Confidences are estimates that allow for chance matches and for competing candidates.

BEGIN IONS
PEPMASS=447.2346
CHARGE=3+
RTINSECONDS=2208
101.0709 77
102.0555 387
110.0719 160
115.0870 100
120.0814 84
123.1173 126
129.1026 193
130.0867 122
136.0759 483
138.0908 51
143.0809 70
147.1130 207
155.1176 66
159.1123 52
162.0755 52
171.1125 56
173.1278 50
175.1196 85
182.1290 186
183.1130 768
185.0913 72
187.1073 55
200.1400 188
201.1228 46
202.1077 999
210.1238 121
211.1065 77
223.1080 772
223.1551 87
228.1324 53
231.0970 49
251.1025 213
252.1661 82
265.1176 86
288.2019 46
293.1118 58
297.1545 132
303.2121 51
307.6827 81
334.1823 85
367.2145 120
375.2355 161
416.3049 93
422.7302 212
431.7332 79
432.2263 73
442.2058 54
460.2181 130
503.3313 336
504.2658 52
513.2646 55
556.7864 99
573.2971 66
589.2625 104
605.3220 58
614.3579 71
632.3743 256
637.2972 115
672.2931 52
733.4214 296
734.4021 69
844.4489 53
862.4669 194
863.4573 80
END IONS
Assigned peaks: 101.0709 (a1), 102.0555 (Imm-E), 129.1026 (y1-H2O), 130.0867 (y1-NH3), 136.0759 (Imm-Y), 147.1130 (y1), 200.1400 (a2), 210.1238 (b2-H2O), 211.1065 (b2-NH3), 228.1324 (b2), 252.1661 (y4++), 297.1545 (b3-H2O), 303.2121 (y2), 307.6827 (y5-H2O++), 367.2145 (y6++), 416.3049 (y3), 422.7302 (y7-H2O++), 431.7332 (y7++), 460.2181 (b4-H2O), 503.3313 (y4), 504.2658 (y8-H2O++), 513.2646 (y8++), 556.7864 (y9++), 589.2625 (b5-H2O), 614.3579 (y5-H2O), 632.3743 (y5), 733.4214 (y6), 844.4489 (y7-H2O), 862.4669 (y7)
Ranked matches:
* QVSYETESLRK	near certain
Modifications: none
Molecular formula: C57H94N16O21
Theoretical neutral mass: 1338.6779 Da
Error: +3.0 ppm
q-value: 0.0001
Species: Caenorhabditis elegans
Observed mass: 1338.682 Da
Order not fixed by the main ion series: Q1-V2

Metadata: Species in the dataset: Caenorhabditis elegans and Homo sapiens. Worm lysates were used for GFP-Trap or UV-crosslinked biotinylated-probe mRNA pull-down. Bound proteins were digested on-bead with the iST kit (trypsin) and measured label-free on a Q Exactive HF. Digestion protease: trypsin. Precursors were fragmented using HCD; instrument: Q Exactive HF.